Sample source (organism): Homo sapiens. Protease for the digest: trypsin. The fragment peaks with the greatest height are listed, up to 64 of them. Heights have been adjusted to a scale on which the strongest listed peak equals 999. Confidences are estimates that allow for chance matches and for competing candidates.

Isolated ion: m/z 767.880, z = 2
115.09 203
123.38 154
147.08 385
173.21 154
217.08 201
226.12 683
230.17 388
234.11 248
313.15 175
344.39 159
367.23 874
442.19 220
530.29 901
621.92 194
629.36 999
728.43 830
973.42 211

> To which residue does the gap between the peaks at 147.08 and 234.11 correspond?
Gap: 87.03 | Match: serine (S) | Residue mass: 87.03

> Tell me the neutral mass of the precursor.
(m/z − 1.00728) × 2 = 1533.745 Da.

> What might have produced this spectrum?
[TMT6plex]-HYVVC[Carbamidomethyl]STPQSQ
How sure: 99%

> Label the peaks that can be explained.
b3 at 629.36 | b2 at 530.29 | b1 at 367.23 | b4 at 728.43 | internal PQ at 226.12 | tag ion at 230.17 | y1 at 147.08 | y2 at 234.11 | y4-NH3 at 442.19 | y2-NH3 at 217.08 | internal PQS at 313.15

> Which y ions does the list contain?
y1 and y2.

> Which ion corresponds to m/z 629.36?
m/z 629.36 is labelled b3, which refers to the first 3 residues (HYV), charge 1+.

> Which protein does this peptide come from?
Tyrosine-protein kinase BTK (BTK, Q06187), residues 333 to 343.